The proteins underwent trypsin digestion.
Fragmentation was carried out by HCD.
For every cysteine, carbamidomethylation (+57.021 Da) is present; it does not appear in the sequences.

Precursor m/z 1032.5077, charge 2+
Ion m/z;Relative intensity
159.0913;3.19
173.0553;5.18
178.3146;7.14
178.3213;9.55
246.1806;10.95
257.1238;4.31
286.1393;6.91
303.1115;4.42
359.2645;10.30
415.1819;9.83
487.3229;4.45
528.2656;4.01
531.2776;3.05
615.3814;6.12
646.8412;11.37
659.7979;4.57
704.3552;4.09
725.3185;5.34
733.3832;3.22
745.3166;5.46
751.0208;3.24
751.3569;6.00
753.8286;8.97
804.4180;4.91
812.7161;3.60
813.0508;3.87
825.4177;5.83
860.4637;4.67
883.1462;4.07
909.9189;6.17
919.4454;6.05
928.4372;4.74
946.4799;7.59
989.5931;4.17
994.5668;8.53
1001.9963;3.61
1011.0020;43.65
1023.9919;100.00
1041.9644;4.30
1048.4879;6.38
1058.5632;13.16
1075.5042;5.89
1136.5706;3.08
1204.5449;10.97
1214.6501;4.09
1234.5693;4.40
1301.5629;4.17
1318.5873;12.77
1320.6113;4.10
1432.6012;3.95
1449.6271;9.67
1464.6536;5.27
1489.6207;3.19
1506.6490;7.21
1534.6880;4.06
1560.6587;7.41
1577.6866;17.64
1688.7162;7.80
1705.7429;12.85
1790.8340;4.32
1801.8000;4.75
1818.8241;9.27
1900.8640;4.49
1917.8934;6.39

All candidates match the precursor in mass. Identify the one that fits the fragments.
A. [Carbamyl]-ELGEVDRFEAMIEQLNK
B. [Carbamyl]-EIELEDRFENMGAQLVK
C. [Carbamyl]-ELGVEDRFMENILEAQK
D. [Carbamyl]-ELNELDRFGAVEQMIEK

B, which is [Carbamyl]-EIELEDRFENMGAQLVK.

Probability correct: 85%
Ions assigned: y2 (246.18), y3 (359.26), y4 (487.32), y6 (615.38), y8 (860.46), y10 (1136.57), y11²⁺ (646.84), y12²⁺ (704.36), y14²⁺ (825.42), y16²⁺ (946.48), b1 (173.06), b2 (286.14), b3 (415.18), b4 (528.27), b7 (928.44), b8 (1075.50), b9 (1204.54), b10 (1318.59), b10²⁺ (659.80), b11 (1449.63), b11²⁺ (725.32), b12 (1506.65), b12²⁺ (753.83), b13 (1577.69), b14 (1705.74), b15 (1818.82), b15²⁺ (909.92), b16 (1917.89), b10-NH3 (1301.56), b11-NH3 (1432.60), b12-NH3 (1489.62), b12-NH3²⁺ (745.32), b13-NH3 (1560.66), b14-NH3 (1688.72), b15-NH3 (1801.80), b16-NH3 (1900.86), a15 (1790.83), precursor-NH3²⁺ (1023.99), int(GAQ) (257.12), int(NMG) (303.11)